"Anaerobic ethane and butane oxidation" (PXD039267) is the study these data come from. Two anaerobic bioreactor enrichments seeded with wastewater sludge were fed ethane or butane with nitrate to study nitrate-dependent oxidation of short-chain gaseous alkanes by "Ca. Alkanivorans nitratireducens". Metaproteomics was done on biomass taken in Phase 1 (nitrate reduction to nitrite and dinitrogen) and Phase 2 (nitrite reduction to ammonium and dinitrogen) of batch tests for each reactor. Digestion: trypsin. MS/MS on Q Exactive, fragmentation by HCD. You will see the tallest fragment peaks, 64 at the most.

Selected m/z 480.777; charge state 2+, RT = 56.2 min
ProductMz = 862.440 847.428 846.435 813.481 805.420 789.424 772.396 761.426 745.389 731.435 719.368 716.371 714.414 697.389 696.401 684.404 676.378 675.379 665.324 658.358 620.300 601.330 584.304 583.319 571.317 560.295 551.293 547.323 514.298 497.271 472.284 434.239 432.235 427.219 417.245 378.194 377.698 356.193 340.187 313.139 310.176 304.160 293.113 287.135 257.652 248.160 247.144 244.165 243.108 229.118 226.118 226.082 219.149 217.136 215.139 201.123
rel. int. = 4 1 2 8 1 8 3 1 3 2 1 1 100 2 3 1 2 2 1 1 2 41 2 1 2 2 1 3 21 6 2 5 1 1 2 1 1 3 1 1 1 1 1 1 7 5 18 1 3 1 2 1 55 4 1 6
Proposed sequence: FVISPLER (0.99)
Formula: C45H73N11O12
Calculated monoisotopic mass: 959.5440 Da
Intensity explained: 78%
Cleavages seen: 6 of 7
Ions assigned: 304.160: y2 | 417.245: y3 | 514.298: y4 | 257.652: y4++ | 601.330: y5 | 714.414: y6 | 813.481: y7 | 247.144: b2 | 287.135: y2-NH3 | 497.271: y4-NH3 | 583.319: y5-H2O | 584.304: y5-NH3 | 696.401: y6-H2O | 697.389: y6-NH3 | 219.149: a2 | 201.123: int(IS) | 340.187: int(PLE) | 427.219: int(SPLE)